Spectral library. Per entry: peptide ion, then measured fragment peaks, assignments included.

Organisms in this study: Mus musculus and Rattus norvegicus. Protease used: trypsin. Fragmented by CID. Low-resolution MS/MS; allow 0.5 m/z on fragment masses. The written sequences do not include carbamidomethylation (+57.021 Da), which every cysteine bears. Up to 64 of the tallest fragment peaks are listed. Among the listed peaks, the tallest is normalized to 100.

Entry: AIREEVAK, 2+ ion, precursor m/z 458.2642
<pre>
[130.07:4] "y(1)-NH3"
[147.11:11] "y(1)"
[157.03:2]
[200.13:4] "y(2)-H2O"
[218.10:13] "y(2)"
[317.22:14] "y(3)"
[335.67:10]
[341.20:7] "b(3)"
[358.00:3]
[366.46:3]
[371.32:3]
[387.59:3]
[393.78:3]
[414.05:4]
[415.05:2]
[419.70:2]
[422.48:5]
[423.19:3]
[425.13:2]
[427.02:4]
[428.28:7] "y(4)-H2O"
[430.01:3]
[431.30:3]
[433.87:2]
[435.08:3]
[470.33:5] "b(4)"
[520.50:3]
[528.33:2]
[542.82:2]
[547.24:2]
[556.43:3]
[557.33:2]
[558.27:2] "y(5)-NH3"
[562.59:2]
[565.28:12]
[566.17:3]
[571.54:12]
[573.04:2]
[575.33:6] "y(5)"
[576.43:2] "y(5) isotope"
[581.70:2]
[585.29:2]
[599.30:52] "b(5)"
[612.53:2]
[620.15:7]
[621.07:2]
[629.87:2]
[637.20:5]
[639.36:2]
[640.52:3]
[656.45:2]
[670.36:7]
[681.47:2]
[697.50:2]
[698.40:61] "b(6)"
[699.46:3] "b(6) isotope"
[714.38:5] "y(6)-NH3"
[731.38:4] "y(6)"
[734.35:2]
[741.47:16] "a(7)"
[769.43:100] "b(7)"
[770.45:4] "b(7) isotope"
[786.50:3]
[787.43:16]
</pre>
Certainty: high

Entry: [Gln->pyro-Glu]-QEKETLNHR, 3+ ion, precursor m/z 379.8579
<pre>
[129.06:8]
[156.60:5]
[175.11:13] "y(1)"
[187.16:5]
[196.50:11]
[205.10:6]
[213.42:8]
[215.10:7]
[241.08:3] "b(2)"
[243.14:5]
[261.70:6]
[268.15:5]
[270.21:5] "y(4) 2+"
[277.22:7]
[282.34:5]
[288.42:9]
[294.19:16] "y(2)-H2O"
[299.66:11]
[303.25:4]
[312.18:39] "y(2)"
[313.19:4]
[320.79:13] "y(5) 2+"
[333.81:8]
[342.11:16]
[346.04:3]
[346.96:4]
[347.83:4]
[351.09:6]
[352.22:4]
[353.29:10]
[391.23:4]
[392.24:5]
[398.36:11]
[409.26:21] "y(3)-NH3"
[410.36:5] "y(3)-NH3 isotope"
[413.24:6]
[414.00:4]
[419.67:51]
[426.15:100] "y(3)"
[427.25:15] "y(3) isotope"
[440.55:4]
[441.34:11]
[449.42:7] "y(7) 2+"
[456.81:9]
[462.64:61]
[463.53:6]
[466.80:4]
[468.70:6]
[473.49:5]
[480.24:8] "b(4)-H2O"
[482.53:9] "b(8) 2+"
[491.24:4]
[491.88:4]
[498.23:12] "b(4)"
[512.39:16]
[522.30:5]
[523.83:10]
[539.35:6] "y(4)"
[564.57:4]
[581.27:18] "b(5)-H2O"
[582.27:5]
[599.27:32] "b(5)"
[600.30:6] "b(5) isotope"
[712.39:5] "b(6)"
</pre>
Certainty: high

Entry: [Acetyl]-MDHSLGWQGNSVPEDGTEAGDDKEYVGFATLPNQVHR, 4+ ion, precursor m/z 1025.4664
<pre>
[619.30:10]
[620.21:6]
[628.35:6] "b(11) 2+"
[683.29:8] "b(6)"
[750.37:70] "y(6)"
[751.34:36] "y(6) isotope"
[752.32:6]
[832.16:8]
[841.43:6]
[846.60:5]
[863.27:7]
[864.26:6]
[869.40:9] "b(7)"
[896.38:6]
[909.85:11]
[916.08:32] "y(25) 3+"
[916.81:11]
[933.64:6]
[952.76:7]
[953.96:5]
[964.62:15] "y(8)"
[965.46:9] "y(8) isotope"
[966.59:5]
[986.17:5]
[989.68:7]
[993.18:8]
[997.28:12] "b(8)"
[998.42:7] "b(8) isotope"
[999.36:9]
[1035.49:5] "y(9)"
[1057.99:5]
[1059.40:6]
[1074.56:6]
[1124.06:8]
[1145.53:7]
[1153.16:5]
[1158.73:5]
[1168.59:7] "b(10)"
[1182.74:6] "y(10)"
[1202.98:10] "y(22) 2+"
[1237.37:10] "b(11)-H2O"
[1238.65:5]
[1239.58:10] "y(11)"
[1240.74:6] "y(11) isotope"
[1260.43:11] "y(23) 2+"
[1261.24:6]
[1278.72:6]
[1336.53:20] "b(12)-H2O"
[1337.54:15] "b(12)-H2O isotope"
[1338.62:8]
[1354.69:26] "b(12)"
[1355.62:19] "b(12) isotope"
[1356.65:6]
[1364.64:18]
[1365.41:11]
[1373.47:100] "y(25) 2+"
[1374.33:64]
[1375.15:5]
[1450.77:6]
[1451.74:5]
[1506.53:5]
[1507.74:6]
[1610.60:12]
[1611.28:7]
</pre>
Certainty: high

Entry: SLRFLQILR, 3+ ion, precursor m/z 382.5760
<pre>
[120.08:2] "immonium F"
[173.11:20] "a(2)"
[175.10:4] "y(1)"
[201.11:12] "b(2)"
[233.26:3]
[256.25:7]
[261.16:2]
[265.27:5] "y(4) 2+"
[269.15:1]
[286.33:2]
[288.23:31] "y(2)"
[293.76:2]
[295.23:77]
[300.32:3]
[307.49:2]
[308.36:2]
[309.23:14] "b(5) 2+"
[317.73:14]
[321.25:1]
[322.05:2]
[323.27:2]
[337.22:2]
[338.37:1]
[341.96:4]
[350.50:12]
[352.40:4]
[354.33:3]
[355.63:10]
[357.31:4] "b(3)"
[359.33:5]
[364.36:1]
[389.26:2]
[401.32:87] "y(3)"
[402.40:1] "y(3) isotope"
[407.33:2]
[415.81:6]
[421.12:4]
[429.82:8] "b(7) 2+"
[434.50:1]
[447.30:2]
[464.86:47]
[465.94:3]
[468.30:6]
[473.35:100] "y(7) 2+"
[474.37:1]
[485.43:3]
[486.40:4]
[504.36:5] "b(4)"
[508.68:2]
[511.61:2]
[512.40:11] "y(4)-NH3"
[516.70:1]
[521.41:7]
[529.47:38] "y(4)"
[530.45:2] "y(4) isotope"
[536.16:1]
[545.40:3]
[597.43:2]
[599.42:2]
[615.36:22]
[616.61:2]
[617.49:12] "b(5)"
[632.42:2]
[745.51:9] "b(6)"
</pre>
Certainty: high